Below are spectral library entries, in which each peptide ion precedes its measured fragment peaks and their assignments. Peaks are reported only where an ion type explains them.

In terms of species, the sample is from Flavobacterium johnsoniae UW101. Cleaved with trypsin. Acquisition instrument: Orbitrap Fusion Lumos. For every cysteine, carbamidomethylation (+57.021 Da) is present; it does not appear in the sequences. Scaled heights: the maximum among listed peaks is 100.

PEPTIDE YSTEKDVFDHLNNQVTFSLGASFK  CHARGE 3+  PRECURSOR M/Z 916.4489
mz 223.108 abund 27 "a2", mz 231.098 abund 9 "internal TE", mz 233.092 abund 18 "b2-H2O",
mz 251.103 abund 20 "b2", mz 294.181 abund 30 "y2", mz 334.140 abund 30 "b3-H2O",
mz 381.214 abund 42 "y3", mz 452.252 abund 13 "y4", mz 509.272 abund 49 "y5",
mz 611.774 abund 22 "b10^2", mz 622.357 abund 25 "y6", mz 709.388 abund 57 "y7",
mz 724.315 abund 21 "b6", mz 725.330 abund 11 "b12^2", mz 782.360 abund 13 "b13^2",
mz 823.386 abund 19 "b7", mz 846.389 abund 15 "b14^2", mz 846.888 abund 18 "b14^2 iso1",
mz 856.455 abund 37 "y8", mz 957.504 abund 100 "y9", mz 970.458 abund 12 "b8",
mz 1056.573 abund 56 "y10", mz 1085.481 abund 56 "b9", mz 1167.606 abund 12 "y11-NH3",
mz 1184.631 abund 14 "y11", mz 1222.539 abund 14 "b10", mz 1298.674 abund 21 "y12",
mz 1395.691 abund 15 "y13-NH3", mz 1412.718 abund 38 "y13", mz 1525.798 abund 11 "y14"
Chance of being right: 0.99